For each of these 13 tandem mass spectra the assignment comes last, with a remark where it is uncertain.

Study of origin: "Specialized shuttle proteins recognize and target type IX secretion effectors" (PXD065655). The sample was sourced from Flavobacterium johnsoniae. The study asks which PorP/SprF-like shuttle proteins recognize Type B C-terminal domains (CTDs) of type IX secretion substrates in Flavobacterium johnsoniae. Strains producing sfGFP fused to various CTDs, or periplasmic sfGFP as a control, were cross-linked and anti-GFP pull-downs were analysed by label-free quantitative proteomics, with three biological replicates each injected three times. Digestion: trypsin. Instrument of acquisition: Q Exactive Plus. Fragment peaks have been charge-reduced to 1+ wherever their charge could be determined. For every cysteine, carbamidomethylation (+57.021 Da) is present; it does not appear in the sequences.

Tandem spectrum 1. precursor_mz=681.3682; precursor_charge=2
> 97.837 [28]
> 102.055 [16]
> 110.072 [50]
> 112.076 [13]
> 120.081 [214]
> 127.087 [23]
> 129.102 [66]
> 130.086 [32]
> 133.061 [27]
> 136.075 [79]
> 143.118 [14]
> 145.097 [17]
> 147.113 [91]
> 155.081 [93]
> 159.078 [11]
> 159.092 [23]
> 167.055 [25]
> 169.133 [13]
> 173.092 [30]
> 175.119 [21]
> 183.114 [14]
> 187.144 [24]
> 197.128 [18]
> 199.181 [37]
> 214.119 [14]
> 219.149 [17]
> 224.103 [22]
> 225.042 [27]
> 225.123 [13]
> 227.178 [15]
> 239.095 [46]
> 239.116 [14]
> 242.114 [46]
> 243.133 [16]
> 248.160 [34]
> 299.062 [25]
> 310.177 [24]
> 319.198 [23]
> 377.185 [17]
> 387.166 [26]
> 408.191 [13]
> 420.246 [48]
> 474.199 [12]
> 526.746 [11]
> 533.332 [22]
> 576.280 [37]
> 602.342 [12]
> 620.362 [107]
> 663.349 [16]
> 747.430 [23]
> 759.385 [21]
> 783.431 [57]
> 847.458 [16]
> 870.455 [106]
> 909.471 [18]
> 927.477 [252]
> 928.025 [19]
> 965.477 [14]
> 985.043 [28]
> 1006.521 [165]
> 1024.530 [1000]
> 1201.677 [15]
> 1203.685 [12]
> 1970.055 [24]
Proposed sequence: (pyro)-QILPGSYSITATK (high, 99%)
Formula: C62H100N14O20
Monoisotopic mass: 1360.7238 Da
Bonds covered: 11 of 12
Peak assignments: 127.087 int. PG-CO, 129.102 y1-H2O, 130.086 y1-NH3, 136.075 Y immonium, 145.097 int. TA-CO, 147.113 y1, 155.081 int. PG, 173.092 int. TA, 197.128 a2, 199.181 int. IL-CO, 224.103 int. PGS-H2O, 225.123 b2, 227.178 int. IL, 242.114 int. PGS, 248.160 y2, 319.198 y3, 420.246 y4, 533.332 y5, 620.362 y6, 783.431 y7, 870.455 y8, 909.471 y9-H2O, 927.477 y9, 1006.521 y10-H2O, 1024.530 y10

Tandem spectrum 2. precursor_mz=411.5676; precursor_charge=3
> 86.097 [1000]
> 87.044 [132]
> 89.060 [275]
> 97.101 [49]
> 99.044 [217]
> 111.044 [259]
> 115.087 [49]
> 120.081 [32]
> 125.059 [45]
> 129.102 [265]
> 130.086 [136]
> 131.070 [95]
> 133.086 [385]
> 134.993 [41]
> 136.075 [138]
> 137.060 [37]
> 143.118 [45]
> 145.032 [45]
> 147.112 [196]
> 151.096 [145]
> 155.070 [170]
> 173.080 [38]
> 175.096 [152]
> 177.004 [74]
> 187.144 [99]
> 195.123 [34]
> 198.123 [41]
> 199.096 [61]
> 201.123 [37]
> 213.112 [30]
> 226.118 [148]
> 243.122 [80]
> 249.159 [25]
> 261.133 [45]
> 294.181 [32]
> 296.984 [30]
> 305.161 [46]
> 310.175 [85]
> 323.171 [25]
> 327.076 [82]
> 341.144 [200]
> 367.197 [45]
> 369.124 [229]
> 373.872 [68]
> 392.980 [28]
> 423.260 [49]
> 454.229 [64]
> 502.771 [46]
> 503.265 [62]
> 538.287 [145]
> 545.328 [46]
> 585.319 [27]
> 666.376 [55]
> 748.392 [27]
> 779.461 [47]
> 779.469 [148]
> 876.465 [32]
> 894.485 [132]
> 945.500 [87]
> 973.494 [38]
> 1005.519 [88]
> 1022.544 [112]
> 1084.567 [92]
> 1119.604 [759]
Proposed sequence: IPQDLKDLYK (high, 99%)
Formula: C57H93N13O17
Monoisotopic mass: 1231.6812 Da
Bonds covered: 9 of 9
Peak assignments: 86.097 L/I immonium, 129.102 y1-H2O, 130.086 y1-NH3, 136.075 Y immonium, 147.112 y1, 198.123 int. PQ-CO, 226.118 int. PQ, 261.133 y4-NH3++, 310.175 y2, 341.144 int. PQD, 373.872 y9+++, 423.260 y3, 454.229 b4, 502.771 y8-H2O++, 503.265 y8-NH3++, 538.287 y4, 666.376 y5, 779.469 y6, 894.485 y7, 1005.519 y8-NH3, 1022.544 y8, 1119.604 y9

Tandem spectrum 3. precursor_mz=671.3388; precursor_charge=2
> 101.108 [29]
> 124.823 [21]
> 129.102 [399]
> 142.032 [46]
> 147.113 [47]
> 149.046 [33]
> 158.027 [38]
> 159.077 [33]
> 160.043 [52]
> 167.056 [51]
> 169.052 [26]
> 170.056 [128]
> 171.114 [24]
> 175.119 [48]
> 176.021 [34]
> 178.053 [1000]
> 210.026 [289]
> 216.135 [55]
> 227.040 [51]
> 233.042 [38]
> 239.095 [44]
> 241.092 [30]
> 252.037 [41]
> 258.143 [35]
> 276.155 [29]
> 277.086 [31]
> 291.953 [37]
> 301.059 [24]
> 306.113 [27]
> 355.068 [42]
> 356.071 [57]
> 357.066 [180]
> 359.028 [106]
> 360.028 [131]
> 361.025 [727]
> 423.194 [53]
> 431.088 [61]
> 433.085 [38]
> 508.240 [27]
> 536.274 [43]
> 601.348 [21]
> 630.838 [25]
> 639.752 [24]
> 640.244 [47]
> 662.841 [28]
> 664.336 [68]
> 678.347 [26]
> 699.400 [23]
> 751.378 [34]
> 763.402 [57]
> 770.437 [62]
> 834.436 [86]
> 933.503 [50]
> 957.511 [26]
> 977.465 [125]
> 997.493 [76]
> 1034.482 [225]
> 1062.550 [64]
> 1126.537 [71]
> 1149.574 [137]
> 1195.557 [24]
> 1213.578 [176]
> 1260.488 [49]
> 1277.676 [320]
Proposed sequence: KSEYAVQLM(ox)EK (fairly high, 90%)
Formula: C58H96N14O20S
Monoisotopic mass: 1340.6646 Da
Bonds covered: 10 of 10
Peak assignments: 101.108 a1, 129.102 y1-H2O, 147.113 y1, 216.135 b2, 258.143 y2-H2O, 276.155 y2, 423.194 y3, 508.240 b4, 536.274 y4, 664.336 y5, 678.347 b6, 699.400 y6-CH4SO, 763.402 y6, 770.437 y7-CH4SO, 834.436 y7, 933.503 y8-CH4SO, 997.493 y8, 1062.550 y9-CH4SO, 1126.537 y9, 1149.574 y10-CH4SO, 1195.557 b10, 1213.578 y10

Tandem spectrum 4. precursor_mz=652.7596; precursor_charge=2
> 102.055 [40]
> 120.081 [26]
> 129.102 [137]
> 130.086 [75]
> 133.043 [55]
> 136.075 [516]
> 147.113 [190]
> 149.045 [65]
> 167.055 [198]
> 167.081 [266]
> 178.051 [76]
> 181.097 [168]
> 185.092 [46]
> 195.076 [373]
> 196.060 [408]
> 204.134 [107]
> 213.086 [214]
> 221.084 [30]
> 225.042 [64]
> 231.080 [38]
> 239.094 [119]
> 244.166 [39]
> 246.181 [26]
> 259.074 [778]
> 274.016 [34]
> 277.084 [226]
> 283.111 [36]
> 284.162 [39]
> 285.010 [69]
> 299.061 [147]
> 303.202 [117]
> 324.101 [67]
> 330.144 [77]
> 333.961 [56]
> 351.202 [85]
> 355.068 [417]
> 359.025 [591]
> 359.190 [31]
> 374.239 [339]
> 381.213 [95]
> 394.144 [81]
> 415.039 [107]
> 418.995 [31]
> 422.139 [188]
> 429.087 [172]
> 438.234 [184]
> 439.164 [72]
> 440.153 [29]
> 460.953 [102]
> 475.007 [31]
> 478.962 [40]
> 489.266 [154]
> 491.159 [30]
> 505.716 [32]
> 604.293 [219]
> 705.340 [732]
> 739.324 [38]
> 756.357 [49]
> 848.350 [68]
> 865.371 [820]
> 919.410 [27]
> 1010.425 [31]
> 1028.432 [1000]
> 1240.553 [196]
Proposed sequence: EM(ox)YCTDDAGVK (high, 99%)
Formula: C52H81N13O22S2
Monoisotopic mass: 1303.5061 Da
Bonds covered: 9 of 10
Peak assignments: 102.055 a1, 129.102 y1-H2O, 130.086 y1-NH3, 133.043 C(cam) immonium, 136.075 Y immonium, 147.113 y1, 213.086 b2-CH4SO, 246.181 y2, 259.074 b2-H2O, 277.084 b2, 303.202 y3, 324.101 int. YC, 374.239 y4, 422.139 b3-H2O, 489.266 y5, 505.716 y9-H2O++, 604.293 y6, 705.340 y7, 848.350 y8-NH3, 865.371 y8, 1010.425 y9-H2O, 1028.432 y9

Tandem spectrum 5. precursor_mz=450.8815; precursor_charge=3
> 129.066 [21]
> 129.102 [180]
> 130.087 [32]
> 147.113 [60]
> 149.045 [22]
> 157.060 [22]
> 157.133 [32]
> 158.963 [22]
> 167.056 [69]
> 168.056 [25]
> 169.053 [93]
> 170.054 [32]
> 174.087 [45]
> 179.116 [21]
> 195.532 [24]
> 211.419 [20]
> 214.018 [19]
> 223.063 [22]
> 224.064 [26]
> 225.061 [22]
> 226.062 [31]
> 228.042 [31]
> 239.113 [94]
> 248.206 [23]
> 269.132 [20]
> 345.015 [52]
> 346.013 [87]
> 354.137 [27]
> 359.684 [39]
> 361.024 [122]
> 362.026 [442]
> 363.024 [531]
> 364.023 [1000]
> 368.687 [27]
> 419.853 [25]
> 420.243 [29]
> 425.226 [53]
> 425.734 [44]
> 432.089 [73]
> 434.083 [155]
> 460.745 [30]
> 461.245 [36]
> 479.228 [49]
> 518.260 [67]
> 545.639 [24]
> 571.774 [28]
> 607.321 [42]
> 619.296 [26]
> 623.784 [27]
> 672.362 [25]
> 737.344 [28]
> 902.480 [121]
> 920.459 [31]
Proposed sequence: NSNDALEKNM(ox)AK (fairly high, 90%)
Formula: C53H91N17O22S
Monoisotopic mass: 1349.6245 Da
Bonds covered: 7 of 11
Peak assignments: 129.102 y1-H2O, 130.087 y1-NH3, 147.113 y1, 174.087 a2, 359.684 y6-H2O++, 368.687 y6++, 425.226 y7++, 460.745 y8++, 479.228 y4, 518.260 y9++, 607.321 y5, 672.362 y6-CH4SO, 902.480 y8-H2O

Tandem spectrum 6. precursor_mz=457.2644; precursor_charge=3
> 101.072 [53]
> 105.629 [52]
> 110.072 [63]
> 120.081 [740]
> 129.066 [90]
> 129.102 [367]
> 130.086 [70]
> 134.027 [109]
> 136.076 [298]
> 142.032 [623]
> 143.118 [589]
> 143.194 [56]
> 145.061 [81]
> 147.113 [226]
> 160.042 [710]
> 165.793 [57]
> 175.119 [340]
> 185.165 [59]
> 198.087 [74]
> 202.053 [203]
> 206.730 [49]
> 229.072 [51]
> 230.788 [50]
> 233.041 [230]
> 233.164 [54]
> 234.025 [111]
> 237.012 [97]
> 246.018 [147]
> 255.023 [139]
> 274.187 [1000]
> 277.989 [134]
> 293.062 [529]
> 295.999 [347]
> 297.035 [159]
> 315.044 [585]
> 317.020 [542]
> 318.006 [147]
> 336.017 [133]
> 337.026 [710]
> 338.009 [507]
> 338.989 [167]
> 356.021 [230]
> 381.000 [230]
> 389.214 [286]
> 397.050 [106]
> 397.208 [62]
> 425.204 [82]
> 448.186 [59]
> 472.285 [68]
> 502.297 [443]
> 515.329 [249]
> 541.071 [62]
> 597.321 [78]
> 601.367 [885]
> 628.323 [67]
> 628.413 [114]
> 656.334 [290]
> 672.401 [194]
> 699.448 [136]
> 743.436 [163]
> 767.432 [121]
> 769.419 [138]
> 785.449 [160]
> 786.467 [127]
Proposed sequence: KENINGIVLDVR (high, 98%)
Formula: C59H104N18O19
Monoisotopic mass: 1368.7725 Da
Bonds covered: 6 of 11
Peak assignments: 175.119 y1, 274.187 y2, 389.214 y3, 502.297 y4, 601.367 y5, 656.334 b6, 769.419 b7

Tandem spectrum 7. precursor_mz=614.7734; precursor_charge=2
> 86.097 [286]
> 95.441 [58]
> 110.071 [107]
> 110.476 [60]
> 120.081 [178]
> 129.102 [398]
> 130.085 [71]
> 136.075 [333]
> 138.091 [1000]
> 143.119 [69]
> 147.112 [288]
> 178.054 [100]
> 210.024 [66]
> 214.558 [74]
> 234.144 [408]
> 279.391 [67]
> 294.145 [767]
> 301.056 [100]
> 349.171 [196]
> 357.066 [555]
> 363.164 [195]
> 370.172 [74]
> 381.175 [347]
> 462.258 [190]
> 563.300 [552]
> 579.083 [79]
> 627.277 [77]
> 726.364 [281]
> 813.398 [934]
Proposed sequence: no peptide assigned

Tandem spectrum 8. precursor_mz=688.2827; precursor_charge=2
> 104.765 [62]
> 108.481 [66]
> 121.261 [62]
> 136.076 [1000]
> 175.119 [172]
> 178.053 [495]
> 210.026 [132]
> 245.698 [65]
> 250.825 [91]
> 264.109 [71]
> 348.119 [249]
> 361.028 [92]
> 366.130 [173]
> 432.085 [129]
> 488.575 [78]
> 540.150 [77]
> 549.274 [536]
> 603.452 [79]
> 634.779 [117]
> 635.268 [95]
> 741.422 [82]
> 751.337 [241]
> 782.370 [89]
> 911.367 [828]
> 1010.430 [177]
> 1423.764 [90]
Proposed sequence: DSYVCSDPNYR (high, 98%)
Formula: C57H82N16O22S
Monoisotopic mass: 1374.5510 Da
Bonds covered: 5 of 10
Peak assignments: 136.076 Y immonium, 175.119 y1, 348.119 b3-H2O, 366.130 b3, 549.274 y4, 751.337 y6, 911.367 y7, 1010.430 y8

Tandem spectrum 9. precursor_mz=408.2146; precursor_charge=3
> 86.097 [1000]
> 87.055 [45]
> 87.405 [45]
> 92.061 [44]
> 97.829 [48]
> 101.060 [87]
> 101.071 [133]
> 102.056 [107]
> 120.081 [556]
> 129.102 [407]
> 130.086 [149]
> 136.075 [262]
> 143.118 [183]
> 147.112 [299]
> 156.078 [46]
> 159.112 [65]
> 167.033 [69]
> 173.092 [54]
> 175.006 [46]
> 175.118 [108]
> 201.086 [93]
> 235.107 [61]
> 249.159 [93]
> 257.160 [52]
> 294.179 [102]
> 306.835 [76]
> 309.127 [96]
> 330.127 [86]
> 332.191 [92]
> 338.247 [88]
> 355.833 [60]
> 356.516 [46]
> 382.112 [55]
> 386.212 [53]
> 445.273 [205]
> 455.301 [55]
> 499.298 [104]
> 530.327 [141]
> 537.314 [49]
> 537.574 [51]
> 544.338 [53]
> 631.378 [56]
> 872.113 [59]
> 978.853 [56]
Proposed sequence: AEEYVSVLGQK (high, 99%)
Formula: C54H87N13O19
Monoisotopic mass: 1221.6241 Da
Bonds covered: 7 of 10
Peak assignments: 86.097 L/I immonium, 101.071 Q immonium, 102.056 E immonium, 129.102 y1-H2O, 130.086 y1-NH3, 136.075 Y immonium, 147.112 y1, 173.092 a2, 201.086 b2, 257.160 y2-H2O, 330.127 b3, 332.191 y3, 445.273 y4, 544.338 y5, 631.378 y6

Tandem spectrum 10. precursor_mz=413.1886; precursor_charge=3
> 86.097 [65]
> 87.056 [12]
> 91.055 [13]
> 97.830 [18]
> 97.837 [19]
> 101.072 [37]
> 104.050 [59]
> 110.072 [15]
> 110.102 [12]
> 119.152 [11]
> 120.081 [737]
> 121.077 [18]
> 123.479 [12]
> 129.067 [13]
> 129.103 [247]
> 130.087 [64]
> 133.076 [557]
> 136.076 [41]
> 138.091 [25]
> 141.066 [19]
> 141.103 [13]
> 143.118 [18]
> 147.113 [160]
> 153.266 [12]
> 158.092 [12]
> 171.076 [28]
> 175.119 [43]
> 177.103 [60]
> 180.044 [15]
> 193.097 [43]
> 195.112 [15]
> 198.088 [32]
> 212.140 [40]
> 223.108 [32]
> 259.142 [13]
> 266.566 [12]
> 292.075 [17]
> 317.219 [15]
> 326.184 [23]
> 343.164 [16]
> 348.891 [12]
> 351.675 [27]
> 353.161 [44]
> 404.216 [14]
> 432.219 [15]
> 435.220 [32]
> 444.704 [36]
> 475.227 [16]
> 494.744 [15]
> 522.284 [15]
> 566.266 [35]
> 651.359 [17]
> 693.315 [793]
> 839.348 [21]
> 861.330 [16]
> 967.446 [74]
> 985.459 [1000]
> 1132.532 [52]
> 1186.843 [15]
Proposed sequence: no peptide assigned

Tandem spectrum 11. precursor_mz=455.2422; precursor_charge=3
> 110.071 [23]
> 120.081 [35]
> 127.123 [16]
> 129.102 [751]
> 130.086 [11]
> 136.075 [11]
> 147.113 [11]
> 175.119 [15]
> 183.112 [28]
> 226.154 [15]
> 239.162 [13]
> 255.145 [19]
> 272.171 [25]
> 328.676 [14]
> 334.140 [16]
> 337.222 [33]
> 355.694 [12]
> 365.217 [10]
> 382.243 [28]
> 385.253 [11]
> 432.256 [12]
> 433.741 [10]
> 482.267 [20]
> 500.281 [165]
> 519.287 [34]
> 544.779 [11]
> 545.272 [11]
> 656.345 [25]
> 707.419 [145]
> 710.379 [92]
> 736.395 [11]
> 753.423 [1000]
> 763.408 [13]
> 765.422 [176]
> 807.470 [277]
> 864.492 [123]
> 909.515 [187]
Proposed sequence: KFGEFVHSLSGR (fairly high, 90%)
Formula: C62H94N18O17
Monoisotopic mass: 1362.7044 Da
Bonds covered: 5 of 11
Peak assignments: 110.071 H immonium, 120.081 F immonium, 175.119 y1, 328.676 y6++, 432.256 y4, 519.287 y5, 544.779 y10++, 656.345 y6

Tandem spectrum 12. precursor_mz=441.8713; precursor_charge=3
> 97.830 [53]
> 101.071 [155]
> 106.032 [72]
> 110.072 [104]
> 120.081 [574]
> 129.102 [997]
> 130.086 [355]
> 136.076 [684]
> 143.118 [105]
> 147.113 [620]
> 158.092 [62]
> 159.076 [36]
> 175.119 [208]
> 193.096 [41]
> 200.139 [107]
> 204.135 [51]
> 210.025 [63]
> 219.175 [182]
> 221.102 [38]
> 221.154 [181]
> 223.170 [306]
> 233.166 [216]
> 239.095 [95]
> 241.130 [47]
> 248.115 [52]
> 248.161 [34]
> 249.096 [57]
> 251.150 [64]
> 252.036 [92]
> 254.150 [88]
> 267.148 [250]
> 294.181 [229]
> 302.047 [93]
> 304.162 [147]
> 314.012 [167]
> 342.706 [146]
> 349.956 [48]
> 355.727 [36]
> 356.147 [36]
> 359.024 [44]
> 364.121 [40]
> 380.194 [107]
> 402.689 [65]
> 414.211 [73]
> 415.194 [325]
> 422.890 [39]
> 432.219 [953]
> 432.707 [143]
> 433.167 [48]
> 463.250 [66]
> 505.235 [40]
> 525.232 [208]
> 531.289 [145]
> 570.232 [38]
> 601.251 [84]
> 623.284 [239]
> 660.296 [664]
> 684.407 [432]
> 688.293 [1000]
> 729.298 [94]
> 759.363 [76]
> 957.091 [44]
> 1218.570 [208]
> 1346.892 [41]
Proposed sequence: unassigned

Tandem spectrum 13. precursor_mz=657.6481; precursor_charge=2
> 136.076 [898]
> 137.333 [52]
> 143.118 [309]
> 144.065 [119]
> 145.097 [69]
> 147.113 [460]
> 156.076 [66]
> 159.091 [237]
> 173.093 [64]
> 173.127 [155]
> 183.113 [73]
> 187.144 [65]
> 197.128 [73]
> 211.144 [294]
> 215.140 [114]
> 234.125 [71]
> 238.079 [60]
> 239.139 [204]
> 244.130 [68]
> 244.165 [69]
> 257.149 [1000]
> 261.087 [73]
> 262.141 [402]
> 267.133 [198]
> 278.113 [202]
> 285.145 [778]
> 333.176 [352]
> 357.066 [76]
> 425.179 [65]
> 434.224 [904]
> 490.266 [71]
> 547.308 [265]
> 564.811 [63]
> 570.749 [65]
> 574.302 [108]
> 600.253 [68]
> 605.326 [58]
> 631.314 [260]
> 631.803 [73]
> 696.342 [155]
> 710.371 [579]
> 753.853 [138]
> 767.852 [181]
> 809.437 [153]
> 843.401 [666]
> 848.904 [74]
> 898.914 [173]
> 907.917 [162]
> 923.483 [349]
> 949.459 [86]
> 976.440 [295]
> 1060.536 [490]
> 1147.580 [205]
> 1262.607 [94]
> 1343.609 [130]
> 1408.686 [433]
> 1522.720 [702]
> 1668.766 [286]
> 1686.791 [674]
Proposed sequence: none found